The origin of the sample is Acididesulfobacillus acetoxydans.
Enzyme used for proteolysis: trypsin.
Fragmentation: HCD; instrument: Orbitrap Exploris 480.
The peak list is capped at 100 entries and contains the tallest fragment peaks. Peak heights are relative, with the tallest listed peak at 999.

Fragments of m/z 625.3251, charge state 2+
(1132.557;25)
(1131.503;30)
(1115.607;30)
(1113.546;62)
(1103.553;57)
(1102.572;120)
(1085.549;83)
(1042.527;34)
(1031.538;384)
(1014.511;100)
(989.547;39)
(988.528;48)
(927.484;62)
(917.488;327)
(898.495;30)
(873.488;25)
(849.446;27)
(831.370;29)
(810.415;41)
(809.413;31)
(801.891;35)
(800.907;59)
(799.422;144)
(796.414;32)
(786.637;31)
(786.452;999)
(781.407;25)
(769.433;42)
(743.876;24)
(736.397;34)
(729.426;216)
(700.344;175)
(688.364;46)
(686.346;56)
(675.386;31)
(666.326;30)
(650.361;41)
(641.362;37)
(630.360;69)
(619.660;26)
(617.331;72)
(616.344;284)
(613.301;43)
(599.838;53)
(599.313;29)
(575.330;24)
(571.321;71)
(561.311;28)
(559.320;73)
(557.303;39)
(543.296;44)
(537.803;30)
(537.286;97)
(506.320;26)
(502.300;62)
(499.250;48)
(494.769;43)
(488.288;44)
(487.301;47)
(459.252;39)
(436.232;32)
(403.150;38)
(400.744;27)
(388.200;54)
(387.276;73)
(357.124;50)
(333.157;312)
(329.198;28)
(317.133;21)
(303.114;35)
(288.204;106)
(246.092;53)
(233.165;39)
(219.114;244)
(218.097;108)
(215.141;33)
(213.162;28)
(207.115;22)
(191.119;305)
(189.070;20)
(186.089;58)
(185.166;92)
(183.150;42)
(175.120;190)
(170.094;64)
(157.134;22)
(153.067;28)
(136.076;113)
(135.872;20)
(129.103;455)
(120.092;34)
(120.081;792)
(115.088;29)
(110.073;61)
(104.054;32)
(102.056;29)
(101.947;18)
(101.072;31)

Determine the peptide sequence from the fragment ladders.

The precursor at m/z 625.3251, charge 2+, has a neutral mass of 1248.636 Da.

y-ion series, C-terminus onward, starting at 19.018 (water plus a proton):
y1 175.120: +156.102 = R
y2 288.204: +113.084 = L/I
y3 387.276: +99.072 = V
y4 502.300: +115.024 = D
y5 616.344: +114.044 = N
y6 729.426: +113.082 = L/I
y7 786.452: +57.026 = G
y8 917.488: +131.036 = M
y9 1031.538: +114.050 = N
y10 1102.572: +71.034 = A
End of the y ladder to MH+: 147.07 = F

We read the b series from the N-terminus, starting from a proton (1.007):
b2 219.114: +218.107 = a gap, perhaps A + F
b3 333.157: +114.043 = N

The peptide comes out as FANMGLNDVLR, calculated mass 1248.628 Da. Telling L from I takes more than these masses.

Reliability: firm, 99%
Annotated peaks: 104.054 is imm. M; 120.081 is imm. F; 175.120 is y1; 185.166 is int(VL-CO); 186.089 is int(AN); 189.070 is int(MG); 191.119 is a2; 213.162 is int(VL); 218.097 is int(NM-CO); 219.114 is b2; 246.092 is int(NM); 288.204 is y2; 303.114 is int(NMG); 333.157 is b3; 387.276 is y3; 459.252 is y8(2+); 502.300 is y4; 599.313 is y5-NH3; 616.344 is y5; 729.426 is y6; 769.433 is y7-NH3; 786.452 is y7; 917.488 is y8; 1014.511 is y9-NH3; 1031.538 is y9; 1085.549 is y10-NH3; 1102.572 is y10